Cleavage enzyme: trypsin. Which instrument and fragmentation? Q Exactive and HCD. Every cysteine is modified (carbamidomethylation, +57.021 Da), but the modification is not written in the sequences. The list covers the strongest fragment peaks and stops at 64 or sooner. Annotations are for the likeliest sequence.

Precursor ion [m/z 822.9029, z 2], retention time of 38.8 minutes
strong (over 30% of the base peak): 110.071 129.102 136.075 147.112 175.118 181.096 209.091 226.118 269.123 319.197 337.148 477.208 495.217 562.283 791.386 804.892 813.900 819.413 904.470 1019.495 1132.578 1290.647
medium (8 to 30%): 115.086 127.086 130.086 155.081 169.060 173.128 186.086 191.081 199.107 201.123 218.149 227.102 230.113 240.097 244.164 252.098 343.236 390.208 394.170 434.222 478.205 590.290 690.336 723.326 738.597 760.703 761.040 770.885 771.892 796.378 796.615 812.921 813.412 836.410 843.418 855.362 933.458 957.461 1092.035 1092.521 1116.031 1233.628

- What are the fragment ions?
  791.386 y(7)+, 337.148 b(3)-H2O+, 1019.495 y(9)+, 129.102 y(1)-H2O+, 1132.578 y(10)+, 209.091 b(2)-H2O+, 147.112 y(1)+, 813.900 prec-H2O++, 495.217 b(5)-H2O+, 904.470 y(8)+, 562.283 y(5)+, 226.118 int(PQ), 1290.647 y(12)+, 319.197 y(3)+, 130.086 y(1)-NH3+, 690.336 y(6)+, 434.222 y(4)+, 723.326 b(7)-H2O+, 199.107 a(2)+, 201.123 y(2)-NH3+, 218.149 y(2)+, 230.113 int(TQ), 394.170 b(4)-H2O+, 836.410 b(8)-H2O+, 186.086 int(QG), 1233.628 y(11)+, 227.102 b(2)+

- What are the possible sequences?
  EPQGTLDITQQDTAK
Chance of being right: 99%
Close rivals: none

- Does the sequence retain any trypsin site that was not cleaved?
  No, none.

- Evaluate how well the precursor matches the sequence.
  The calculated m/z equals 822.9074; accordingly, the error equals -5.5 ppm.